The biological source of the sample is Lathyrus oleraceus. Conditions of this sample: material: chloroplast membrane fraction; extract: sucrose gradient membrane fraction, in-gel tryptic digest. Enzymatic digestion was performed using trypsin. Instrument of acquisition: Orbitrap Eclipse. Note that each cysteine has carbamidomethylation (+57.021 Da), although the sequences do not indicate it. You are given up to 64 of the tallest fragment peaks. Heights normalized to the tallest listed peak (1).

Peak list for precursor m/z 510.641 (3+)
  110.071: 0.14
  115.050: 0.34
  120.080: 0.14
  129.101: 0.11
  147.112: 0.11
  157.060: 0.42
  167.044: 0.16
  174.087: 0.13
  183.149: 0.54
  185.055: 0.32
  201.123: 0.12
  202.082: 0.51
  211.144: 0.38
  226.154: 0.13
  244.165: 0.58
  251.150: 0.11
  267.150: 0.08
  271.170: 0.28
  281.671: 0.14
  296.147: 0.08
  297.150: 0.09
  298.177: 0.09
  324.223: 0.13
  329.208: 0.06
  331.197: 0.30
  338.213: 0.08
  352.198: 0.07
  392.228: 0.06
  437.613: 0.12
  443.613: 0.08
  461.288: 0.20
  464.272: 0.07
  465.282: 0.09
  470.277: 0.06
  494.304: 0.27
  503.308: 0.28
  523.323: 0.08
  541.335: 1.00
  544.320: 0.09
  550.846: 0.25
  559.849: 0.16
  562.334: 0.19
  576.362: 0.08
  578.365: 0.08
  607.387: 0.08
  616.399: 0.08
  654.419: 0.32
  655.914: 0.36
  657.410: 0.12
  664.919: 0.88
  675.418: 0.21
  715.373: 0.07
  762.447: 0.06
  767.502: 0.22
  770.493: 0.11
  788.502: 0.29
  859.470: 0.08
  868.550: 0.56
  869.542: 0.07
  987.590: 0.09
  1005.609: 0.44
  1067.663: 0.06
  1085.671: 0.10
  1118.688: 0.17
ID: SNPIIHTLLPLSPK - 99%
Modifications: none; Chemical formula: C71H120N18O19; Monoisotopic mass: 1528.8977 Da; Explained intensity: 75%; Cleavages seen: 10 of 13; Measured neutral mass: 1528.901 Da; Order not shown by the fragments: S1-N2, P3-I4, P10-L11
Assigned peaks:
imm(H): 110.071
y1-H2O: 129.101
y1: 147.112
a2: 174.087
PI-CO internal: 183.149
b2-NH3: 185.055
LS internal: 201.123
b2: 202.082
PI internal: 211.144
y2-H2O: 226.154
y2: 244.165
IH internal: 251.150
y5++: 271.170
PLS internal: 298.177
y3: 331.197
IHT internal: 352.198
y12+++: 443.613
PIIH internal: 461.288
IIHT internal: 465.282
y9-H2O++: 494.304
y9++: 503.308
y5-H2O: 523.323
y5: 541.335
y10-H2O++: 550.846
y10++: 559.849
PIIHT internal: 562.334
y11-H2O++: 607.387
y6: 654.419
y12-H2O++: 655.914
y12++: 664.919
PIIHTL internal: 675.418
y7: 767.502
b8-NH3: 859.470
y8: 868.550
y9-H2O: 987.590
y9: 1005.609
y10: 1118.688